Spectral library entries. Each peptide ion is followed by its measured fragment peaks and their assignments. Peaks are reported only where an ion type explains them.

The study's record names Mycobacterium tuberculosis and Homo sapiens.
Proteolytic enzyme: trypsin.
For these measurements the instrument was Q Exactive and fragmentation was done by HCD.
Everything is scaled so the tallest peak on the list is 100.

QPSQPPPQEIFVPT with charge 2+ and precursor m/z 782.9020
102.0550 5 y1-H2O
120.0805 29 Imm-F
199.1076 6 y2-H2O
209.0913 4 b2-NH3
216.0966 5 internal SQ
217.1177 100 y2
226.1204 4 b2
355.1604 4 internal PQE
420.2264 4 internal QPPP
423.1978 5 b4-H2O
424.1823 11 b4-NH3
441.2079 7 b4
538.2620 5 b5
549.2649 32 internal PPPQE
662.3505 16 internal PPPQEI
860.4203 7 b8
989.4657 46 b9
1102.5488 6 b10
1348.6882 4 b12
Certainty: 98%

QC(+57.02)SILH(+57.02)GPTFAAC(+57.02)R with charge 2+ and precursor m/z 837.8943
101.0712 5 a1
112.0868 7 Imm-R-NH3
120.0806 15 Imm-F
133.0426 9 Imm-C(cam)
158.0920 7 y1-NH3
175.1185 39 y1
252.1088 8 internal H(+57.02)G
271.0851 7 b2-H2O
272.0693 7 b2-NH3
289.0964 11 b2
308.1706 9 internal LH(+57.02)
318.1215 9 y2-NH3
358.1165 14 b3-H2O
359.0999 12 b3-NH3
376.1263 12 b3
406.1876 5 y3
471.2013 16 b4-H2O
477.2184 6 y4
489.2124 6 b4
537.2504 36 y9^2+
584.2865 6 b5-H2O
593.7914 16 y10^2+
624.2892 5 y5
650.3318 7 y11^2+
693.8529 12 y12^2+
773.8626 7 y13^2+
779.3444 11 b6-NH3
796.3755 9 b6
822.3893 29 y7
828.8892 38 precursor-H2O^2+
829.3828 98 precursor-NH3^2+
879.4115 100 y8
1056.4642 6 y9-NH3
1073.4929 50 y9
1186.5765 25 y10
1252.5773 5 b11-NH3
1386.6968 7 y12
Certainty: 90%